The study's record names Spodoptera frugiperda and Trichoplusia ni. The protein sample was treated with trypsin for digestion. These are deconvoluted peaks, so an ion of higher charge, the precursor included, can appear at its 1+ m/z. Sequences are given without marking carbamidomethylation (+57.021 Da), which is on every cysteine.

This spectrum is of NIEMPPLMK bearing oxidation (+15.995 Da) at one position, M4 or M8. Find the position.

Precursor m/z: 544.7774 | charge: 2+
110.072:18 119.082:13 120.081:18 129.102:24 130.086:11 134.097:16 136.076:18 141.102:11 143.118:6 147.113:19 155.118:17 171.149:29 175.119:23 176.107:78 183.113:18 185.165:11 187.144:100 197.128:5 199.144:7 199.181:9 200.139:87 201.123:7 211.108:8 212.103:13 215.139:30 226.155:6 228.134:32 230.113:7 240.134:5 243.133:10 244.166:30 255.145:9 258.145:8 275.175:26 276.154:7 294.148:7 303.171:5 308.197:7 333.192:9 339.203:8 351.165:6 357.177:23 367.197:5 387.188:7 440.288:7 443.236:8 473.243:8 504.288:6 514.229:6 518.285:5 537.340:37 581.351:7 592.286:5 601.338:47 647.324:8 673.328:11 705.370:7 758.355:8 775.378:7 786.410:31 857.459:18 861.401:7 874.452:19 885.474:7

The modification is assigned to M8: NIEMPPLM[Oxidation]K. Looking at y2 at 294.148, y4 at 504.288 and y5 at 601.338, the match is with M8, not with M4.

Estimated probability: 0.99
Identified fragments:
y1 147.113
y2 294.148
y4 504.288
y5 601.338
b2 228.134
b3 357.177
y1-18 129.102
y1-17 130.086
y4-64 440.288
y5-64 537.340
b2-17 211.108
a2 200.139
int PPL 308.197